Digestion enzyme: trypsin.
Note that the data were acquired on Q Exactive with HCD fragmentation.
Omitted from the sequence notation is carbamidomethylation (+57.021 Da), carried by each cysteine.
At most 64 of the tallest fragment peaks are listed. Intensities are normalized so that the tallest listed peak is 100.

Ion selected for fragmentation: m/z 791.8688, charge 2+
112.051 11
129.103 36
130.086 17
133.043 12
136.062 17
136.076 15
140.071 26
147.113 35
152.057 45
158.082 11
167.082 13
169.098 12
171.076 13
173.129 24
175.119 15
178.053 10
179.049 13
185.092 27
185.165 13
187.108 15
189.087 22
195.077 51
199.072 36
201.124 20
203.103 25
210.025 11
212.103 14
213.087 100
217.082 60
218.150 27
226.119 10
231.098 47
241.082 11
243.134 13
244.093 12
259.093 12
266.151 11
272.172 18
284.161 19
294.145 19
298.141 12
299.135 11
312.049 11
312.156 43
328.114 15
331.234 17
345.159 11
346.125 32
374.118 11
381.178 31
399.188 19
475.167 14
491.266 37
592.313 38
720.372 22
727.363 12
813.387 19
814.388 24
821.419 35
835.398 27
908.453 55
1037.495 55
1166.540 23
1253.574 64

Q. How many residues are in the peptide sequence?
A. 14 amino acid residues.

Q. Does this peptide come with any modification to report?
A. No, there is none to report.

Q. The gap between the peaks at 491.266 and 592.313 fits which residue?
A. A gap of 101.047 fits threonine (T), residue mass 101.048.

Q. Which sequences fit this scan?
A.
  ETVSEESTQTCLAK 99%

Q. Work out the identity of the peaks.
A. [(129.103, "y1-H2O"), (130.086, "y1-NH3"), (133.043, "immonium C(cam)"), (147.113, "y1"), (169.098, "internal-VS-H2O"), (171.076, "internal-ST-H2O"), (187.108, "internal-VS"), (189.087, "internal-ST"), (199.072, "internal-SE-H2O"), (201.124, "y2-NH3"), (203.103, "a2"), (213.087, "b2-H2O"), (217.082, "internal-SE"), (218.150, "y2"), (231.098, "b2"), (241.082, "internal-EE-H2O"), (259.093, "internal-EE"), (312.156, "b3-H2O"), (328.114, "internal-SEE-H2O"), (331.234, "y3"), (345.159, "internal-CLA"), (346.125, "internal-SEE"), (399.188, "b4-H2O"), (491.266, "y4"), (592.313, "y5"), (720.372, "y6"), (821.419, "y7"), (908.453, "y8"), (1037.495, "y9"), (1166.540, "y10"), (1253.574, "y11")]

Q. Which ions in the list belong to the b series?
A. b2.